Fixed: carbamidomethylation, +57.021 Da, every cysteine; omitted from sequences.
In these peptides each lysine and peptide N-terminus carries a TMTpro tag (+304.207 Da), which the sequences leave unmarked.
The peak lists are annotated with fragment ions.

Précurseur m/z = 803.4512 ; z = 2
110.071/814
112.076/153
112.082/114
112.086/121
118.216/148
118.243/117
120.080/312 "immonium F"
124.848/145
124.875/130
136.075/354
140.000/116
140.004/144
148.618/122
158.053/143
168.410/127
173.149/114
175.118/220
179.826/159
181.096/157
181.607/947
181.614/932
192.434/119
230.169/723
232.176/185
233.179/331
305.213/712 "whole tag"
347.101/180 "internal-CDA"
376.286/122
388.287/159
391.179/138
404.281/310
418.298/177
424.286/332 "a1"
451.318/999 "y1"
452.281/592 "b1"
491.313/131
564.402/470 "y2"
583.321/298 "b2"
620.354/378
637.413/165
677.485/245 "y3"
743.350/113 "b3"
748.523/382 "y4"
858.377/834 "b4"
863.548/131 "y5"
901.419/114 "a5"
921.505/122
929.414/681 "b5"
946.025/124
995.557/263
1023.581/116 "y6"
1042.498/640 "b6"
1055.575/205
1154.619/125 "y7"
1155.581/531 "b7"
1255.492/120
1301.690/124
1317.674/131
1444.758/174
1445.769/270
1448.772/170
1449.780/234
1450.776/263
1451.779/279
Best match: FMCDALIK [very high]
Calculated mass: 1604.8916 Da
Share of listed intensity explained: 42%
Bond coverage: 7 of 7
Protein match: Importin-5 (IPO5, O00410)
Measured neutral mass: 1604.888 Da

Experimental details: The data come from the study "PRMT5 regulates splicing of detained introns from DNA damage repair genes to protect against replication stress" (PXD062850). Species: Homo sapiens. Recorded for this sample: material: Merkel cell carcinoma cells. Proteolysis was carried out with trypsin. Spectra were acquired by HCD fragmentation; the instrument was Orbitrap Eclipse.